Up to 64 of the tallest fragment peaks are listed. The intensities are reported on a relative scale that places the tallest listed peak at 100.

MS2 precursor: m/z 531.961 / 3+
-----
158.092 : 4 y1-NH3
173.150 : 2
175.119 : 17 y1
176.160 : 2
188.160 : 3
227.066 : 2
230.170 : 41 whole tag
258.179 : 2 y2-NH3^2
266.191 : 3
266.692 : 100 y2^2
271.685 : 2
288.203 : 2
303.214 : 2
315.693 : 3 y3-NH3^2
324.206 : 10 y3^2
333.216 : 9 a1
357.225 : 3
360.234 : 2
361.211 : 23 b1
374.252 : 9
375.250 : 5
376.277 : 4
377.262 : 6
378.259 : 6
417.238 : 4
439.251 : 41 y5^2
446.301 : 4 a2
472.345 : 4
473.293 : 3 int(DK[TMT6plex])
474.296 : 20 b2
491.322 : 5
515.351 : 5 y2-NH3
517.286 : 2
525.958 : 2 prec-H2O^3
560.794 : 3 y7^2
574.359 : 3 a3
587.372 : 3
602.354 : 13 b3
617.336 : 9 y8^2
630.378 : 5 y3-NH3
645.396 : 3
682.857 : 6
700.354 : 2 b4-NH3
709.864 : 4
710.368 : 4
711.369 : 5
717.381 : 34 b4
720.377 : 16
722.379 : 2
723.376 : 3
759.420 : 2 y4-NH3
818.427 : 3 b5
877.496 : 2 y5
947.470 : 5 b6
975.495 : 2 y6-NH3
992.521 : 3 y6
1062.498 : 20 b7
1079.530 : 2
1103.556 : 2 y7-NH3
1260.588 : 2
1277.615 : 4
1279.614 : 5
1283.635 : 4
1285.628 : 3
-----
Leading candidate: [TMT6plex]-MLQDTEDK[TMT6plex]R, 0.99
Mods: a TMT 6/10/11-plex tag on the N-terminus and a TMT 6/10/11-plex tag on K8
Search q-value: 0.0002
Precursor neutral mass: 1592.861 Da
Stretches of unproven order: none

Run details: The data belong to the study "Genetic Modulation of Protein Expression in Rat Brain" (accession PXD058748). The sample material stems from Rattus norvegicus. The protease used was trypsin. Fragmentation by HCD; spectra measured on Orbitrap Fusion.